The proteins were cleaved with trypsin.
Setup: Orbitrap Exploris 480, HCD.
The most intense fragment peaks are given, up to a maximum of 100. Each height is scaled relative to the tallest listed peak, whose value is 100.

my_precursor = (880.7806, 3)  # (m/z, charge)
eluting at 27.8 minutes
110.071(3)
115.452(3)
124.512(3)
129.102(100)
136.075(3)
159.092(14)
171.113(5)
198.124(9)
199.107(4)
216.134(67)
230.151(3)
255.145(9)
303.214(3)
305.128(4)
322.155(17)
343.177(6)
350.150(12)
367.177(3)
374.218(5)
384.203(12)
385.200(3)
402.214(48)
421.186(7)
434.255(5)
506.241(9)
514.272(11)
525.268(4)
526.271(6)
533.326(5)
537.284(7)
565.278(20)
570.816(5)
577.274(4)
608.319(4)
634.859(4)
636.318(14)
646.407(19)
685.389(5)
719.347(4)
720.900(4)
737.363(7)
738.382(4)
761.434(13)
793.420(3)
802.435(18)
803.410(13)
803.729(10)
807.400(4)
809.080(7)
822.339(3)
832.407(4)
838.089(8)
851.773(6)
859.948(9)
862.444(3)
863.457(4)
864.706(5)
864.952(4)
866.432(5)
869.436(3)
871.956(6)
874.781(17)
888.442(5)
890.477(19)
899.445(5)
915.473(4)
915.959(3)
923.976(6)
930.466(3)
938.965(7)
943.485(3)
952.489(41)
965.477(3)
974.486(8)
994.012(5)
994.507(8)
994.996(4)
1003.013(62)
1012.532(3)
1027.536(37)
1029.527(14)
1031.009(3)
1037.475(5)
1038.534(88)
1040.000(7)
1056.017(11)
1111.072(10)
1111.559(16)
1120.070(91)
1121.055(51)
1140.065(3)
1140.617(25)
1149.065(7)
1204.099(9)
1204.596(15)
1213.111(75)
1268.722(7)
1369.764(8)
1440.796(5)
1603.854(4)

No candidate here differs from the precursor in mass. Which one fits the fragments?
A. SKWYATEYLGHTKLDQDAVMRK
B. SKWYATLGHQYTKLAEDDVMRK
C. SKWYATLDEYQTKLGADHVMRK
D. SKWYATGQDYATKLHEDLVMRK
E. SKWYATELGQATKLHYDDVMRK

Option: D; peptide: SKWYATGQDYATKLHEDLVMRK.

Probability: 99%
Assignments: 303.21 is y2, 434.26 is y3, 533.33 is y4, 646.41 is y5, 761.43 is y6, 890.48 is y7, 1027.54 is y8, 514.27 is y8++, 1140.62 is y9, 570.82 is y9++, 1268.72 is y10, 634.86 is y10++, 1369.76 is y11, 685.39 is y11++, 1440.80 is y12, 720.90 is y12++, 1603.85 is y13, 802.44 is y13++, 859.95 is y14++, 923.98 is y15++, 952.49 is y16++, 1003.01 is y17++, 1038.53 is y18++, 1120.07 is y19++, 1213.11 is y20++, 851.77 is y21+++, 216.13 is b2, 402.21 is b3, 565.28 is b4, 636.32 is b5, 737.36 is b6, 1037.48 is b9, 807.40 is b14++, 129.10 is y1-H2O, 793.42 is y13-H2O++, 915.47 is y15-NH3++, 943.49 is y16-H2O++, 994.01 is y17-H2O++, 994.51 is y17-NH3++, 1029.53 is y18-H2O++, 1111.07 is y19-H2O++, 1111.56 is y19-NH3++, 1204.10 is y20-H2O++, 1204.60 is y20-NH3++, 198.12 is b2-H2O, 199.11 is b2-NH3, 384.20 is b3-H2O, 719.35 is b6-H2O, 374.22 is a3, 537.28 is a4, 608.32 is a5, 874.78 is precursor-H2O+++, 230.15 is int. TK, 322.16 is int. WY-CO, 350.15 is int. WY, 421.19 is int. WYA, 110.07 is H immonium, 136.08 is Y immonium, 159.09 is W immonium